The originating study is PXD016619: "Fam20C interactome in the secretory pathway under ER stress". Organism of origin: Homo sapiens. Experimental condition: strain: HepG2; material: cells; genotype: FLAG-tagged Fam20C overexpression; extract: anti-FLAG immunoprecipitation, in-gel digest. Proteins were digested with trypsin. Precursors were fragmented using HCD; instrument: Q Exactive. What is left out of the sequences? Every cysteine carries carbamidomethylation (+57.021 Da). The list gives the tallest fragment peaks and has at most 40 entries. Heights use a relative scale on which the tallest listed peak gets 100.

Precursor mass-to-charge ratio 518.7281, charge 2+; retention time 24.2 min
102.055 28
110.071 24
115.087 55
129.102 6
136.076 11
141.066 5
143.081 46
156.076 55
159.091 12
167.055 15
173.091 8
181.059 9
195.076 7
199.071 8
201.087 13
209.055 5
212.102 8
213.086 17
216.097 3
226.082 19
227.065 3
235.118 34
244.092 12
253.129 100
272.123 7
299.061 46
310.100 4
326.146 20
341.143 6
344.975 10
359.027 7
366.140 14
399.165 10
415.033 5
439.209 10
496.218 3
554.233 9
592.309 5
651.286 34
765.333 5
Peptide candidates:
1. AAENPDWPH: 0.99
PTMs: none | Chemical formula: C46H61N13O15 | Theoretical neutral mass: 1035.4410 Da | Mass error: +0.6 ppm | Explained intensity: 77% | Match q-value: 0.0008 | Protein match: Extracellular serine/threonine protein kinase FAM20C (FAM20C, Q8IXL6) | Protein's organism: Homo sapiens | Precursor neutral mass: 1035.442 Da | Residues whose order the peaks leave open: none
Peak assignments: immonium E (102.055), immonium H (110.071), a2 (115.087), b2 (143.081), y1 (156.076), immonium W (159.091), internal AE-CO (173.091), internal AE (201.087), internal NP (212.102), internal PD (213.086), internal EN-CO (216.097), internal EN-H2O (226.082), y2-H2O (235.118), internal EN (244.092), y2 (253.129), b3 (272.123), y5++ (326.146), internal ENP (341.143), internal PDW (399.165), y3 (439.209), internal PDWP (496.218), y4 (554.233), y5 (651.286), y6 (765.333)